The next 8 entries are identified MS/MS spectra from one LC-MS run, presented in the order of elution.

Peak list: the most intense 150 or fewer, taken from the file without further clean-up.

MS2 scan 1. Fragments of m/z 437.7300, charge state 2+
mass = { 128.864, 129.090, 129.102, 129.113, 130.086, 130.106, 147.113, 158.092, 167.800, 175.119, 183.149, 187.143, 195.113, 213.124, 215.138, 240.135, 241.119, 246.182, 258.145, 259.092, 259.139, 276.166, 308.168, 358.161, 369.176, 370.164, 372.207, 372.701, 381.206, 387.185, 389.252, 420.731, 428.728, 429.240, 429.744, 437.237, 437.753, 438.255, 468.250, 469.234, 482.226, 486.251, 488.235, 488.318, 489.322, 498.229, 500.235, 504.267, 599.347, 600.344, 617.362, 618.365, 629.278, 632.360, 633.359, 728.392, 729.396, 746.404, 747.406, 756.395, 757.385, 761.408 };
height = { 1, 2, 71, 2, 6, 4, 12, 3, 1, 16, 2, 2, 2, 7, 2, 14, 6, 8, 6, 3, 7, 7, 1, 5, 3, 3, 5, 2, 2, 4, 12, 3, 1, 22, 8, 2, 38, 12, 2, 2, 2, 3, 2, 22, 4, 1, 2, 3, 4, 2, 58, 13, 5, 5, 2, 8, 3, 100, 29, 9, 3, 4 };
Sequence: [+42.0106]-AEKEEVK
How sure: 0.90
Modifications: acetylation on the N-terminus
Observed mass: 873.445 Da
Matched peaks:
- 129.10: y1-H2O+
- 130.09: y1-NH3+
- 130.11: y1-H2O+ M+1
- 147.11: y1+
- 246.18: y2+
- 308.17: y5-NH3++
- 381.21: y6++
- 428.73: precursor-H2O++
- 482.23: b4-H2O+
- 486.25: y4-H2O+
- 500.24: b4+
- 504.27: y4+
- 629.28: b5+
- 632.36: y5+
- 633.36: y5+ M+1
- 761.41: y6+

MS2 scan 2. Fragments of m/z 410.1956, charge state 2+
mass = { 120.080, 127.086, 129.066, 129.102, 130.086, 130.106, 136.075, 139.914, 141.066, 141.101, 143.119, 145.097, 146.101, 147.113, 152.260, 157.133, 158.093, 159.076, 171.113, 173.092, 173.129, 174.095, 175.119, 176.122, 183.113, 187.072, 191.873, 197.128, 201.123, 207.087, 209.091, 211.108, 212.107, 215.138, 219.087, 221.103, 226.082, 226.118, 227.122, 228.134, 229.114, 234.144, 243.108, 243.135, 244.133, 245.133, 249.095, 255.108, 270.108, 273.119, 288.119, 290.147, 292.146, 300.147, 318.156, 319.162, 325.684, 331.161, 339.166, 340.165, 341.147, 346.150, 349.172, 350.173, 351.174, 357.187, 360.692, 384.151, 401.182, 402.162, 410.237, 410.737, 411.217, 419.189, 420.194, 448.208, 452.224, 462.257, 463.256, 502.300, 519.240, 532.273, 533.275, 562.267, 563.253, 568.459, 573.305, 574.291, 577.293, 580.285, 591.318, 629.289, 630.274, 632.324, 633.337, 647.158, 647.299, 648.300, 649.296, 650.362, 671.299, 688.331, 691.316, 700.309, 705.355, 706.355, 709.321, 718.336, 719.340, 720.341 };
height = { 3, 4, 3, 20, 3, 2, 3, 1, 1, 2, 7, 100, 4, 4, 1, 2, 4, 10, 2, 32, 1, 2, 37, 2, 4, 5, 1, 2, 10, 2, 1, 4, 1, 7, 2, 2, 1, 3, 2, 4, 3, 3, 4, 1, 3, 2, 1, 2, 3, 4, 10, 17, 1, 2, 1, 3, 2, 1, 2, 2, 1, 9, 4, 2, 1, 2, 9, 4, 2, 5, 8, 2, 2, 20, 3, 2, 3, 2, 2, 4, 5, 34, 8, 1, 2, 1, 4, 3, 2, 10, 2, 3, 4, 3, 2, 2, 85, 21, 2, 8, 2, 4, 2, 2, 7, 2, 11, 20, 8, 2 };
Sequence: TADIEDR
How sure: 0.99
Modifications: none
Observed mass: 818.377 Da
Matched peaks:
- 145.10: a2+
- 146.10: a2+ M+1
- 158.09: y1-NH3+
- 159.08: int. AD-CO
- 173.09: b2+
- 174.10: b2+ M+1
- 175.12: y1+
- 176.12: y1+ M+1
- 187.07: int. AD
- 215.14: int. IE-CO
- 243.14: int. IE
- 270.11: b3-H2O+
- 273.12: y2-NH3+
- 288.12: b3+
- 290.15: y2+
- 401.18: y3-H2O+
- 402.16: y3-NH3+
- 419.19: y3+
- 420.19: y3+ M+1
- 532.27: y4+
- 533.28: y4+ M+1
- 629.29: y5-H2O+
- 630.27: y5-NH3+
- 647.30: y5+
- 648.30: y5+ M+1
- 718.34: y6+
- 719.34: y6+ M+1
- 720.34: y6+ M+2

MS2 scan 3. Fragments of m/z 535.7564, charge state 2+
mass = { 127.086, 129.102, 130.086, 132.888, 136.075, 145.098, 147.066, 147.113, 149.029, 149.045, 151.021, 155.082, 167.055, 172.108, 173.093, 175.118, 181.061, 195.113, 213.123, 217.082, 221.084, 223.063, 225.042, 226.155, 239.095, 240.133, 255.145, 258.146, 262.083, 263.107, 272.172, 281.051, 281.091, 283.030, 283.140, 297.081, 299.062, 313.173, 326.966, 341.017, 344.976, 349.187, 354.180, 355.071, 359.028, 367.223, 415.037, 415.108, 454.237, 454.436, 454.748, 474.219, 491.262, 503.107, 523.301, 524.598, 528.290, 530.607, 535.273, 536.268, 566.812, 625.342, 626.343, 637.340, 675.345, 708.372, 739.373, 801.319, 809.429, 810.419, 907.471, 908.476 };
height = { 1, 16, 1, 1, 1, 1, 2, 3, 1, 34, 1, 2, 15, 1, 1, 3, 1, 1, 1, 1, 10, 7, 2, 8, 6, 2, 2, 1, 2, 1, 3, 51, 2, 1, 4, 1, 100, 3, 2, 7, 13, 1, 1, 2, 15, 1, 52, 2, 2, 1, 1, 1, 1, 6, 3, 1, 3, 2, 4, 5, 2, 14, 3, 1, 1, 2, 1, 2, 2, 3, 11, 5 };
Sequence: NM[+15.9949]TANPPGPR
How sure: 0.90
Modifications: oxidation on M2
Observed mass: 1069.498 Da
Matched peaks:
- 175.12: y1+
- 255.15: y2-NH3+
- 262.08: b2+
- 272.17: y2+
- 523.30: y5+
- 637.34: y6+
- 708.37: y7+
- 809.43: y8+

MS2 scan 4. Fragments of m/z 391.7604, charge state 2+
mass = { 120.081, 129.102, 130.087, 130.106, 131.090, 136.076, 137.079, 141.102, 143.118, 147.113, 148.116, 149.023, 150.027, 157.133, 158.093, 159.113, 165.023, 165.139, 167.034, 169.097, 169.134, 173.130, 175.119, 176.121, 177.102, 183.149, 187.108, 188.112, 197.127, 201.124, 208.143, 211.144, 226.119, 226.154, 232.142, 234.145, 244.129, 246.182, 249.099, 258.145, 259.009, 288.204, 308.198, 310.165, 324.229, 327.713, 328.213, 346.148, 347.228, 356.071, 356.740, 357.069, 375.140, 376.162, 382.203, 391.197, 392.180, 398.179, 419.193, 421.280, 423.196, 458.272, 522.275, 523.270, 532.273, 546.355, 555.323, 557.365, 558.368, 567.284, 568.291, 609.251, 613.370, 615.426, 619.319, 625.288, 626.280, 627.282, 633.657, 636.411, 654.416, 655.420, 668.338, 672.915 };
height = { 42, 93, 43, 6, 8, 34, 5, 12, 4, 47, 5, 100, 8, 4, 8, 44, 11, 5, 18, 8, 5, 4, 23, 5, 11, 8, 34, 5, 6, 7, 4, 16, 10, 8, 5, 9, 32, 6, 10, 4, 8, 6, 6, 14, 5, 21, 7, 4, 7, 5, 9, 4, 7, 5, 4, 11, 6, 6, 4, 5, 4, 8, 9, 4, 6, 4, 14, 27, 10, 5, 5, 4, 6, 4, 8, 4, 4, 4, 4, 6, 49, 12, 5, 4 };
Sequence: KPPLISK
How sure: 0.98
Modifications: none
Observed mass: 781.506 Da
Matched peaks:
- 129.10: y1-H2O+
- 130.09: y1-NH3+
- 130.11: y1-H2O+ M+1
- 131.09: y1-NH3+ M+1
- 147.11: y1+
- 148.12: y1+ M+1
- 208.14: b2-H2O+
- 226.15: b2+
- 234.15: y2+
- 308.20: int. PPL
- 324.23: int. PLI
- 327.71: y6++
- 328.21: y6++ M+1
- 347.23: y3+
- 421.28: int. PPLI
- 557.37: y5+
- 558.37: y5+ M+1
- 636.41: b6+
- 654.42: y6+
- 655.42: y6+ M+1

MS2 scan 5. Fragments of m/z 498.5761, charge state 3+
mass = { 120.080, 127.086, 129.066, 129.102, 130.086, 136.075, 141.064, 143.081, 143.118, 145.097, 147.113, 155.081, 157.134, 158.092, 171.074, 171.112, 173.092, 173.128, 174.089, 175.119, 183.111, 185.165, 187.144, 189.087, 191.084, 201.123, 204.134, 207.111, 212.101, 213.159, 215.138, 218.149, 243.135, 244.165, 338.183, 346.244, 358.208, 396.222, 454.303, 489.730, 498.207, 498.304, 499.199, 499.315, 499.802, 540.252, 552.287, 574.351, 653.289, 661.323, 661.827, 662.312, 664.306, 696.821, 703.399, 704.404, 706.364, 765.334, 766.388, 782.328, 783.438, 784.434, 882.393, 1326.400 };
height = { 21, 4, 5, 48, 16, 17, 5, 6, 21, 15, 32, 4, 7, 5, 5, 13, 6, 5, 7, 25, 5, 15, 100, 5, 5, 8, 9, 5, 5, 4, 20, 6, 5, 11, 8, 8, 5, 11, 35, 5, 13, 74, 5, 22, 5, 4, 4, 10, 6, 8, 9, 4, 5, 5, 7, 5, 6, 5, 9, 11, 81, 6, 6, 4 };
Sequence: TAM[+15.9949]AGEDVEDIKAK
How sure: 0.99
Modifications: oxidation on M3
Observed mass: 1492.706 Da
Matched peaks:
- 129.10: y1-H2O+
- 130.09: y1-NH3+
- 145.10: a2+
- 147.11: y1+
- 155.08: b2-H2O+
- 173.09: b2+
- 201.12: y2-NH3+
- 218.15: y2+
- 346.24: y3+
- 552.29: y10++
- 574.35: y5+
- 661.32: y12++
- 661.83: y12++ M+1
- 703.40: y6+
- 704.40: y6+ M+1

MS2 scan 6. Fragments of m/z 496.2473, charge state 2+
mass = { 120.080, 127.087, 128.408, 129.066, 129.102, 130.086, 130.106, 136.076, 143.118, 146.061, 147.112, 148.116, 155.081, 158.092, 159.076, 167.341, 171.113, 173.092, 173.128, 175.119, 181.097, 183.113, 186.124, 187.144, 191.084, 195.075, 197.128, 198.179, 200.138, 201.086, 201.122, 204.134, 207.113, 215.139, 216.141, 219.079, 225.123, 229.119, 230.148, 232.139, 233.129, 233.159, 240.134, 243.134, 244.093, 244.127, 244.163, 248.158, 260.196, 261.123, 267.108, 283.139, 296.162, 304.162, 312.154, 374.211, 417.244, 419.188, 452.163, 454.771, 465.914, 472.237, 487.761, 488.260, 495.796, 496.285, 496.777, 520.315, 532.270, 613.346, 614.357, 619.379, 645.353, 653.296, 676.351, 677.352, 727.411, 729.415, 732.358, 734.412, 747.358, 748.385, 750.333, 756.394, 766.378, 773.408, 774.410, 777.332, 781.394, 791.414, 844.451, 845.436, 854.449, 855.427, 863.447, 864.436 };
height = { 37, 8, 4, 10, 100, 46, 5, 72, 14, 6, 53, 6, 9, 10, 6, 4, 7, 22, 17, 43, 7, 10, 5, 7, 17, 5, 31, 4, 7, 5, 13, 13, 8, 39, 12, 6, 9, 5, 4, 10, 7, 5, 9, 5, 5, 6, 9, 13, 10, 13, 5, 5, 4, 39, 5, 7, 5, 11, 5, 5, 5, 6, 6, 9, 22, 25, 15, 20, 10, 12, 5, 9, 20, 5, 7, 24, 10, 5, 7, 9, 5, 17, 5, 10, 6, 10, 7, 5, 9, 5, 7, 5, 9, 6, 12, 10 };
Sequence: M[+15.9949]AQLLDER
How sure: 0.99
Modifications: oxidation on M1
Observed mass: 990.480 Da
Matched peaks:
- 155.08: b2-CH4SO+
- 158.09: y1-NH3+
- 175.12: y1+
- 191.08: a2+
- 219.08: b2+
- 283.14: b3-CH4SO+
- 304.16: y2+
- 419.19: y3+
- 532.27: y4+
- 645.35: y5+
- 756.39: y6-NH3+
- 773.41: y6+
- 774.41: y6+ M+1
- 844.45: y7+
Apparently also in the isolation window: KEDVPYIK, charge 2, m/z 496.28; its peaks: y1+ 147.11, y2+ 260.20, b4+ 472.24, y4+ 520.32, y5+ 619.38, b6+ 732.36, b7+ 845.44, y7+ 863.45

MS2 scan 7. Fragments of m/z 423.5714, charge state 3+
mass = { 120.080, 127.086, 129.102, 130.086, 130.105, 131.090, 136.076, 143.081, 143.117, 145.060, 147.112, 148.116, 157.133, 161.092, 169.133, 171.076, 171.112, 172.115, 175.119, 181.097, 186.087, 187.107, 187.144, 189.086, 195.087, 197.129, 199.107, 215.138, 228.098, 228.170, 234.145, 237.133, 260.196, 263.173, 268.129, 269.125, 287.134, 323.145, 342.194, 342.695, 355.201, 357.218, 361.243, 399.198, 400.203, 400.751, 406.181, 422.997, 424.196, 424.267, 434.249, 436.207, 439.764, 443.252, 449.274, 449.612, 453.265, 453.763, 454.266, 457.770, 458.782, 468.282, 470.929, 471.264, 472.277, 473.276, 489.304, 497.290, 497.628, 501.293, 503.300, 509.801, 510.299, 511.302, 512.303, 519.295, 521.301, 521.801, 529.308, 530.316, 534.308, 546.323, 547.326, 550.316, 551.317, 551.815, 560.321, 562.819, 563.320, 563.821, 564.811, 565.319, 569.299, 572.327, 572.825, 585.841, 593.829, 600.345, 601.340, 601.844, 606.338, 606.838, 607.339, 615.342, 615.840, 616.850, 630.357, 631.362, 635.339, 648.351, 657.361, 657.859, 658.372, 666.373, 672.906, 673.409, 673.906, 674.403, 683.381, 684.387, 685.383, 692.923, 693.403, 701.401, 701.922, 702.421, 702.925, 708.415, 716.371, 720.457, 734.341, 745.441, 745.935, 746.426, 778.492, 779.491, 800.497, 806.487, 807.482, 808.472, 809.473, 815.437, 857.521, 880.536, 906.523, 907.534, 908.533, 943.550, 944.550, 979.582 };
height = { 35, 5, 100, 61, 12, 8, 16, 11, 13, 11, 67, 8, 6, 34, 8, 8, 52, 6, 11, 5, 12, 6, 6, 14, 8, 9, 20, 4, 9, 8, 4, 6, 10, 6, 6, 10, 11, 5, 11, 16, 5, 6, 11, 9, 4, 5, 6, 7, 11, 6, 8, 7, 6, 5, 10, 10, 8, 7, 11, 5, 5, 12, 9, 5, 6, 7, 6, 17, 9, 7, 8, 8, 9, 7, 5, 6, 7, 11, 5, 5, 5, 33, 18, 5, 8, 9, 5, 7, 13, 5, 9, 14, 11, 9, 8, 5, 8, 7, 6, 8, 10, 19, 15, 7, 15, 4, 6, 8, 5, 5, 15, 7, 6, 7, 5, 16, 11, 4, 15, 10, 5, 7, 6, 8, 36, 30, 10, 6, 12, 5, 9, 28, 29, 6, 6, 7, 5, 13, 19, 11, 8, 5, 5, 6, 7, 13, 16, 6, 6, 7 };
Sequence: VKEPVFGLHDK
How sure: 0.98
Modifications: none
Observed mass: 1267.692 Da
Matched peaks:
- 120.08: imm F
- 129.10: y1-H2O+
- 130.09: y1-NH3+
- 130.11: y1-H2O+ M+1
- 131.09: y1-NH3+ M+1
- 147.11: y1+
- 148.12: y1+ M+1
- 228.17: b2+
- 342.19: b6-NH3++
- 399.20: y3+
- 400.20: y3+ M+1
- 454.27: b4+
- 569.30: y5+
- 683.38: b6-NH3+
- 684.39: b6-NH3+ M+1
- 716.37: y6+
- 815.44: y7+

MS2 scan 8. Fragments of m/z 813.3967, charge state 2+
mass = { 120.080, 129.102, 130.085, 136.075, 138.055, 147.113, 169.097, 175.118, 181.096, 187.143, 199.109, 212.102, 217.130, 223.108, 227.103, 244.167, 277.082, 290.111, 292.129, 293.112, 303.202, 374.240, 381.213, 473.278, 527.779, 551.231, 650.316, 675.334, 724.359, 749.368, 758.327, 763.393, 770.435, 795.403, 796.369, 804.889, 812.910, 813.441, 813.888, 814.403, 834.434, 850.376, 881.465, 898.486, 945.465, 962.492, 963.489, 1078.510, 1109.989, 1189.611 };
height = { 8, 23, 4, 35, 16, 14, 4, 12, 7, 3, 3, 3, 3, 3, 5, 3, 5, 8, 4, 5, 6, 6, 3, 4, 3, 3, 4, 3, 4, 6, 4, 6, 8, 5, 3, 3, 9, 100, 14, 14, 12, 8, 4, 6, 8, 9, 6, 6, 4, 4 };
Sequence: GSYENLQAIM[+15.9949]EAGVK
How sure: 0.99
Modifications: oxidation on M10
Observed mass: 1624.779 Da
Matched peaks:
- 129.10: y1-H2O+
- 130.09: y1-NH3+
- 136.08: imm Y
- 147.11: y1+
- 290.11: b3-H2O+
- 303.20: y3+
- 374.24: y4+
- 650.32: y6+
- 763.39: y7+
- 770.44: y8-CH4SO+
- 804.89: precursor-NH3++
- 834.43: y8+
- 945.47: y9-NH3+
- 962.49: y9+
- 963.49: y9+ M+1
- 1189.61: y11+

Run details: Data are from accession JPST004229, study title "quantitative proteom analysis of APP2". Organism: Arabidopsis thaliana. Protease used: trypsin. Spectra were recorded on Orbitrap Exploris 480 using HCD fragmentation.